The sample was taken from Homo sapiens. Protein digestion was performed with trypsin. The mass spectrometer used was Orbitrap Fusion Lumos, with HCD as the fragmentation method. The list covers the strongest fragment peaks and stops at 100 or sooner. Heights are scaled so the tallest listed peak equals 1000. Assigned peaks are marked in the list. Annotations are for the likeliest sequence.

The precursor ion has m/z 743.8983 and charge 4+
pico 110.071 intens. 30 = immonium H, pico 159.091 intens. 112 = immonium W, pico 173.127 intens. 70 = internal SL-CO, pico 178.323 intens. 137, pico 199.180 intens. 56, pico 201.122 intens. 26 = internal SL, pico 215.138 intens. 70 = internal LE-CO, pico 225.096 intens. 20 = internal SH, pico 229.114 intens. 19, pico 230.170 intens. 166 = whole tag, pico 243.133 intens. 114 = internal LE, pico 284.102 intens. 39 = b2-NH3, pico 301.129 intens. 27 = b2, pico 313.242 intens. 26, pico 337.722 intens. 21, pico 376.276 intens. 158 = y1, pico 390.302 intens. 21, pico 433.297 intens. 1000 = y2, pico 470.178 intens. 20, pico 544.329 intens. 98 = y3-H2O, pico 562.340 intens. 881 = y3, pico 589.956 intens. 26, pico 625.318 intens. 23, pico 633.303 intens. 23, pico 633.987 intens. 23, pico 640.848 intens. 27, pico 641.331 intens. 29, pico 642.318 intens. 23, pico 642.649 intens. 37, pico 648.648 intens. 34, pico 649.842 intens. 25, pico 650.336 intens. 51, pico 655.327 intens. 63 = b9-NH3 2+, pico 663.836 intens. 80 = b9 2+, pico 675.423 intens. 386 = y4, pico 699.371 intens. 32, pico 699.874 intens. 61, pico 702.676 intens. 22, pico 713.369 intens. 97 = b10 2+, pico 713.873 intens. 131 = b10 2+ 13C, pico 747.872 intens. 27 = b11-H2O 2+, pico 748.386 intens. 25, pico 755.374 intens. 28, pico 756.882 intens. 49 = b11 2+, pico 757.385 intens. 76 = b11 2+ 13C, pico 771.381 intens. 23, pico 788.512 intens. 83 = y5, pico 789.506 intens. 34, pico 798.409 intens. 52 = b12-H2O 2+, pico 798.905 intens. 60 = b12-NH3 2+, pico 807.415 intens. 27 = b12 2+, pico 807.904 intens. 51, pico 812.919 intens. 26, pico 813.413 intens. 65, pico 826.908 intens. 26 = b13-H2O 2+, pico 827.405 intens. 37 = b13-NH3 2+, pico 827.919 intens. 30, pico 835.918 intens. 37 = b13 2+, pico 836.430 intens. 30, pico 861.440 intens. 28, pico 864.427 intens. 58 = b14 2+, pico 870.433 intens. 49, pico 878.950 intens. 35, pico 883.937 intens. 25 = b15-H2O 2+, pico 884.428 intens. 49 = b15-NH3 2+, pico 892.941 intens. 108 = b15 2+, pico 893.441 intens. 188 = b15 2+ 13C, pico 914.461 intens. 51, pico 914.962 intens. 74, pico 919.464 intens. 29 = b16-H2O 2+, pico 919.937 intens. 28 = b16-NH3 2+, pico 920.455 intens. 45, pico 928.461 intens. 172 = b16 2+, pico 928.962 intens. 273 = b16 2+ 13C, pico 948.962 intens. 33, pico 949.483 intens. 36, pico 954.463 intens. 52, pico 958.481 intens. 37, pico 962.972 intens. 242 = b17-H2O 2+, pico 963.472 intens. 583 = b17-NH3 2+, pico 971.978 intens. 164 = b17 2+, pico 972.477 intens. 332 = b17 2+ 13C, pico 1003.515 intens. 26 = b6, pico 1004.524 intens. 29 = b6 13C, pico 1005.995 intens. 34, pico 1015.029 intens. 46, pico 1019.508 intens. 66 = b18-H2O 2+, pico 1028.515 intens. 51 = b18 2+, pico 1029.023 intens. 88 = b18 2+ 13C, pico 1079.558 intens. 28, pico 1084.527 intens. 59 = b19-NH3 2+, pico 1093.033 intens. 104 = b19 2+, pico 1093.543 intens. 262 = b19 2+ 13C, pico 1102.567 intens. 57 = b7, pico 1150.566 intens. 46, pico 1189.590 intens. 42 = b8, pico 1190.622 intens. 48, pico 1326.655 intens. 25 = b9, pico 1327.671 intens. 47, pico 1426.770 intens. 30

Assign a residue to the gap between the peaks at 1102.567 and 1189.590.
The residue matching the gap of 87.023 is serine (S), residue mass 87.032.

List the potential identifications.
- WNTEDK(tmt)VSHVSTGGGASLELLEGK(tmt) [99%]

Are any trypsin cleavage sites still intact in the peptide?
1 in total, after K6.

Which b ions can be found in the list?
b2, b6, b7, b8, b9, b10, b11, b12, b13, b14, b15, b16, b17, b18 and b19.

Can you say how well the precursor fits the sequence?
Referenced to the computed m/z of 743.8987, the error is -0.5 ppm.